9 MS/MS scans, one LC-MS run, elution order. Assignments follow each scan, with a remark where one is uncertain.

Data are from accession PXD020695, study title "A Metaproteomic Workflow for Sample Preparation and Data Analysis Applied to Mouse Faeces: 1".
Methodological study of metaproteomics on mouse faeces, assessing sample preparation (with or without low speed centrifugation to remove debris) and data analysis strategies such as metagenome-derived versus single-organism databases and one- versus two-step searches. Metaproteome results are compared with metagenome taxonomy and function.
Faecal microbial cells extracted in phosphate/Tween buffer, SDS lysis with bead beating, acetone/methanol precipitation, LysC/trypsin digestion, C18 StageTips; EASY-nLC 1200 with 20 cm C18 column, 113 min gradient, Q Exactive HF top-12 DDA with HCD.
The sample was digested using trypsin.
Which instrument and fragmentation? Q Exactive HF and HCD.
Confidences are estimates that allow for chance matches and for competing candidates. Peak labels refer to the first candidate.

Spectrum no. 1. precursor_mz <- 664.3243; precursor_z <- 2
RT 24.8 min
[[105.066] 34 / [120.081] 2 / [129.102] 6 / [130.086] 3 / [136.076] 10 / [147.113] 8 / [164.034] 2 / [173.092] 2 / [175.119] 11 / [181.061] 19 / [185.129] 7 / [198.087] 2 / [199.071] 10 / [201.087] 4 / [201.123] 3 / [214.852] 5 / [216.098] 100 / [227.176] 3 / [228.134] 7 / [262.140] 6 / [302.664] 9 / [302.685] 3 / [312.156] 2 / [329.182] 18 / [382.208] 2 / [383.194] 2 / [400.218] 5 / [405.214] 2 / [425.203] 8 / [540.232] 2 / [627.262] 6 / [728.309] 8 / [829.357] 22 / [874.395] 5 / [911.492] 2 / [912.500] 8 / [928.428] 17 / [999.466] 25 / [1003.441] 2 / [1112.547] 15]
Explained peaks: 129.102 (y1-H2O), 130.086 (y1-NH3), 136.076 (Y immonium), 147.113 (y1), 185.129 (int. IA), 198.087 (b2-H2O), 199.071 (b2-NH3), 201.123 (int. VT), 216.098 (b2), 262.140 (y2), 312.156 (b3-NH3), 329.182 (b3), 382.208 (b4-H2O), 383.194 (b4-NH3), 400.218 (b4), 425.203 (y3), 540.232 (y4), 627.262 (y5), 728.309 (y6), 829.357 (y7), 928.428 (y8), 999.466 (y9), 1112.547 (y10)
Peptide call: SQIAVTTSDYDK
Conf.: 0.75
Other contenders: something unlisted [0.25]

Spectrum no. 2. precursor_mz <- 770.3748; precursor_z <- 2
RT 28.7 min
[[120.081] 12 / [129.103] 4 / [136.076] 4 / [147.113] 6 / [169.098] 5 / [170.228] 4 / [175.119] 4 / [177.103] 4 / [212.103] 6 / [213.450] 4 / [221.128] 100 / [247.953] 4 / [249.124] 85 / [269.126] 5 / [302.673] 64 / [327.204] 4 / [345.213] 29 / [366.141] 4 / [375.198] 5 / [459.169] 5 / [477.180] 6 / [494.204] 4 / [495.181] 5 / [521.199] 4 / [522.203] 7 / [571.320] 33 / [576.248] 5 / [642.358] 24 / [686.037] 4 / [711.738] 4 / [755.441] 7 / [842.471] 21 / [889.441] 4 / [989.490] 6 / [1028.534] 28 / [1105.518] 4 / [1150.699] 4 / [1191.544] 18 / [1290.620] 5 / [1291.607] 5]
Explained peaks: 120.081 (F immonium), 129.103 (y1-H2O), 147.113 (y1), 221.128 (a2), 249.124 (b2), 327.204 (y3-H2O), 345.213 (y3), 989.490 (y10), 1191.544 (y12), 1290.620 (y13)
Peptide call: TFVSDTDASGNVPTK picked at isotope +1
Conf.: 0.85
Other contenders: something unlisted [0.15]
Calculated mass: 1537.7260 Da
Matched intensity: 49%
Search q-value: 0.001
Residues whose order the peaks leave open: T1-F2, S4-D5, T6-V12, P13-T14

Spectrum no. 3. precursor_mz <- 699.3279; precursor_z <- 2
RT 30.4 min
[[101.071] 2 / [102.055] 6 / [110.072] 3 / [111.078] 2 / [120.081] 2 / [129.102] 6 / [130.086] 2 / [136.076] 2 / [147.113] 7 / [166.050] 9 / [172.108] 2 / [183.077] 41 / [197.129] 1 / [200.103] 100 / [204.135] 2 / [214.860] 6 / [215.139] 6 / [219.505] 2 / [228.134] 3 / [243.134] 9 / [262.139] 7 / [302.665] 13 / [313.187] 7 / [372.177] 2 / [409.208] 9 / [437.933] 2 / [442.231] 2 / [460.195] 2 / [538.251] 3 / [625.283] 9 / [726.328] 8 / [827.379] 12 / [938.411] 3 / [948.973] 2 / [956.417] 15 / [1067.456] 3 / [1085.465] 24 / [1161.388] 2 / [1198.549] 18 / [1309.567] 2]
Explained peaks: no assignments
Peptide call: unassigned

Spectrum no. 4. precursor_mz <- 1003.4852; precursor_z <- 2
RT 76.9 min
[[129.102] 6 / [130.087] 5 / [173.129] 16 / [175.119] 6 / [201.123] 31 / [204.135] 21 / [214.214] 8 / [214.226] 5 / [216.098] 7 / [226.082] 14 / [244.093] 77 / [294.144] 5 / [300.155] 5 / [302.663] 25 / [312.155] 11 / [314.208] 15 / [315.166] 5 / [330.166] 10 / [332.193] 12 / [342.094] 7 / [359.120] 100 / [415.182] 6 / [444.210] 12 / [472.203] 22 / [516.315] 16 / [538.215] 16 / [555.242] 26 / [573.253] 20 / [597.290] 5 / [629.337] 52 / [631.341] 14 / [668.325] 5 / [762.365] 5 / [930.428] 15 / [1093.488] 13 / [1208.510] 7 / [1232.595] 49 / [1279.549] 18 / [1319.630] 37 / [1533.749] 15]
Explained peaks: 129.102 (y1-H2O), 130.087 (y1-NH3), 173.129 (int. LS-CO), 201.123 (int. LS), 204.135 (y2), 216.098 (a2), 226.082 (b2-H2O), 244.093 (b2), 300.155 (int. DAL), 312.155 (int. DIT-H2O), 315.166 (y3-NH3), 330.166 (int. DIT), 332.193 (y3), 342.094 (b3-NH3), 359.120 (b3), 444.210 (a4), 472.203 (b4), 516.315 (y5), 555.242 (b5-H2O), 573.253 (b5), 631.341 (y6), 668.325 (b6-H2O), 930.428 (y9-NH3), 1232.595 (y12), 1319.630 (y13), 1533.749 (y15)
Peptide call: NEDITLSPTSNAMDALQGK picked at isotope +1
Conf.: 0.99
Calculated mass: 2003.9470 Da
Matched intensity: 75%
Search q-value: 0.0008
Residues whose order the peaks leave open: N1-E2, P8-M13, A15-L16, G18-K19

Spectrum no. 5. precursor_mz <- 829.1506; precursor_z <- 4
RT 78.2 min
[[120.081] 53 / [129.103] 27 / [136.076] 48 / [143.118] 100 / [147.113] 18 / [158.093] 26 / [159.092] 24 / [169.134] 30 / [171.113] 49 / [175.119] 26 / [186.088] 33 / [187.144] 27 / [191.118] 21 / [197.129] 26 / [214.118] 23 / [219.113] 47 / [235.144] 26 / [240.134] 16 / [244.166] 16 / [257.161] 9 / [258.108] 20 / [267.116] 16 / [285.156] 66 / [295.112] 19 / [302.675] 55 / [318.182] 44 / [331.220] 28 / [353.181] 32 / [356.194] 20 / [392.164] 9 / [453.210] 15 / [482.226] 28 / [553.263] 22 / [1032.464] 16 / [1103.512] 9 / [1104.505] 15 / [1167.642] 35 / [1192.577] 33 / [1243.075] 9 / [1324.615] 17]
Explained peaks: 143.118 (a2), 158.093 (y1-NH3), 159.092 (W immonium), 171.113 (b2), 175.119 (y1), 186.088 (int. AGG), 214.118 (int. GGV), 257.161 (a3), 285.156 (b3), 331.220 (y2), 356.194 (b4), 453.210 (b6-NH3), 1243.075 (y21^2)
Peptide call: AVNAGGVATSGLEMSQNAEHLQWSAEEVDRR picked at isotope +1
Conf.: 0.60
Other contenders: something unlisted [0.40]

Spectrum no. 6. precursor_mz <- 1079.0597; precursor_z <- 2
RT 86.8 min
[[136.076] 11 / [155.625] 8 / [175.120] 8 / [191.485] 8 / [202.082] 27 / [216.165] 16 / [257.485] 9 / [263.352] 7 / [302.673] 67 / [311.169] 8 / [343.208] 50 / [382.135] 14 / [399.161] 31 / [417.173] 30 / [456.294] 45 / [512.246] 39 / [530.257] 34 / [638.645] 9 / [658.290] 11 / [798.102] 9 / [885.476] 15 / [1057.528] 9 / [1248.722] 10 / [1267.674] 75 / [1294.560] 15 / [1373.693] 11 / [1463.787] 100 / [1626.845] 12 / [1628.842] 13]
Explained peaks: 136.076 (Y immonium), 175.120 (y1), 202.082 (b2), 343.208 (y3), 399.161 (b4-H2O), 417.173 (b4), 456.294 (y4), 512.246 (b5-H2O), 530.257 (b5), 885.476 (y8), 1057.528 (y10), 1267.674 (y12), 1463.787 (y14), 1626.845 (y15)
Peptide call: SNNTLYPVPLGDVNTDIPAR picked at isotope +1
Conf.: 0.99
Calculated mass: 2155.0909 Da
Matched intensity: 69%
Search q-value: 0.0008
Residues whose order the peaks leave open: S1-N2, N3-T4, P7-V8, P9-L10, G11-D12, V13-D16, P18-A19

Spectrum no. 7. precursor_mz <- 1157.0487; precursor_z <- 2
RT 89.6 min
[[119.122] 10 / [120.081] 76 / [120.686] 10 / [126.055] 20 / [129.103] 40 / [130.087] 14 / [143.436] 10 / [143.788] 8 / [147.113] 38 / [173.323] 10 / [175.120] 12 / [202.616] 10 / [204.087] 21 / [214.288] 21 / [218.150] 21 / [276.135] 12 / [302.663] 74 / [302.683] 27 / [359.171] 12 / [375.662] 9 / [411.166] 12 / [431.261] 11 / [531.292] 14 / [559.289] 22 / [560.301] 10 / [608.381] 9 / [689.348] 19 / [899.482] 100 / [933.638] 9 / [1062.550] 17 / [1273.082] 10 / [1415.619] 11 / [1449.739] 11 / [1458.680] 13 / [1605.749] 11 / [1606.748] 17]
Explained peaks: no assignments
Peptide call: not identified

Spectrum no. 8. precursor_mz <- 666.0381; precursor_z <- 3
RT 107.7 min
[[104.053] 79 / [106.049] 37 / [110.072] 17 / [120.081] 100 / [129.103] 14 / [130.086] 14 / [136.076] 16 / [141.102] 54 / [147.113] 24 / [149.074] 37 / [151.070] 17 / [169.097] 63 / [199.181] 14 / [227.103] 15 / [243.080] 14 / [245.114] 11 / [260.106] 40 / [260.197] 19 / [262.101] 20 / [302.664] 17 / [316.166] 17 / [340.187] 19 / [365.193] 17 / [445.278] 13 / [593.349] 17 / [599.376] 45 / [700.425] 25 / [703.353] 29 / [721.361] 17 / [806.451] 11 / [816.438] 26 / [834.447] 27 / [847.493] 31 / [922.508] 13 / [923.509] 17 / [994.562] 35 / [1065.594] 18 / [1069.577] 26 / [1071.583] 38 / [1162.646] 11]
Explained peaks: no assignments
Peptide call: no reliable match

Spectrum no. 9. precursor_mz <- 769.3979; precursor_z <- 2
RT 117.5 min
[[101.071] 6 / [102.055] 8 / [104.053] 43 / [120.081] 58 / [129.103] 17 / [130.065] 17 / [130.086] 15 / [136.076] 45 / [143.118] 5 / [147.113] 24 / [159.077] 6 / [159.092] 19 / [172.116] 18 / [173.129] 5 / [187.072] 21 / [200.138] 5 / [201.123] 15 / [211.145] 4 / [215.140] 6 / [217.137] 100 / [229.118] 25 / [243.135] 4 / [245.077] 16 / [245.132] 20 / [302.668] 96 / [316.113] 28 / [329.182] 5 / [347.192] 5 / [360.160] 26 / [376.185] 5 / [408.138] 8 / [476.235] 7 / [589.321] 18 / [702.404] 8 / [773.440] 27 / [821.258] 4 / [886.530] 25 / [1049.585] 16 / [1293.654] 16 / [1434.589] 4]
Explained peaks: 102.055 (E immonium), 104.053 (M immonium), 129.103 (y1-H2O), 130.086 (y1-NH3), 136.076 (Y immonium), 147.113 (y1), 200.138 (y2-H2O), 201.123 (y2-NH3), 215.140 (int. LE-CO), 217.137 (a2), 229.118 (int. LD), 243.135 (int. LE), 245.077 (int. DE), 245.132 (b2), 329.182 (y3-H2O), 347.192 (y3), 360.160 (b3), 408.138 (int. DEY), 476.235 (y4), 589.321 (y5), 702.404 (y6), 773.440 (y7), 886.530 (y8), 1049.585 (y9), 1293.654 (y11)
Peptide call: MLDEYLALLEEAK
Conf.: 0.75
Other contenders: something unlisted [0.25]